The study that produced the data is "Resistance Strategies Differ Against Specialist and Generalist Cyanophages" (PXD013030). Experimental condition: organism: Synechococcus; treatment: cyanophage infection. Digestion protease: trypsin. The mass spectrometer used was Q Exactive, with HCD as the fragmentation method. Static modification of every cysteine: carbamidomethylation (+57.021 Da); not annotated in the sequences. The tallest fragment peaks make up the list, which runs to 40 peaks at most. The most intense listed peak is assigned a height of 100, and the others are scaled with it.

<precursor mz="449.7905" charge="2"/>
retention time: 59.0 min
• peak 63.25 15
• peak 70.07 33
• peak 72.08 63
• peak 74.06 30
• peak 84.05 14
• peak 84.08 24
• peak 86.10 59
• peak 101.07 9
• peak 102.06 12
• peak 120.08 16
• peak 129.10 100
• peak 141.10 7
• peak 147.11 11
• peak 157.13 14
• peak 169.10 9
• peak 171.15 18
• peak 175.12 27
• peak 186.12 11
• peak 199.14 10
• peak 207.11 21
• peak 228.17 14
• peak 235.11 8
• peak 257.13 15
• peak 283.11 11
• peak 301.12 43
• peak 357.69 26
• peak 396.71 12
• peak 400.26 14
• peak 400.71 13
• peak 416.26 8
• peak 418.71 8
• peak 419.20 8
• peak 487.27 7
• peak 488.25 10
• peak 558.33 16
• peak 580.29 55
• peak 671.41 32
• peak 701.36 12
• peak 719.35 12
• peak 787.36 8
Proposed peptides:
1. VKITGPVGK, probability 99%
Error: +1.9 ppm
Bond coverage: 3 of 8
Neutral mass: 897.566 Da
Order taken from the database: V1-K2, T4-G8
Interpreted peaks: immonium P 70.07; immonium V 72.08; immonium T 74.06; immonium K-NH3 84.08; immonium L/I 86.10; y1-H2O 129.10; y1 147.11; y2-H2O 186.12; b2 228.17; y6 558.33; y7 671.41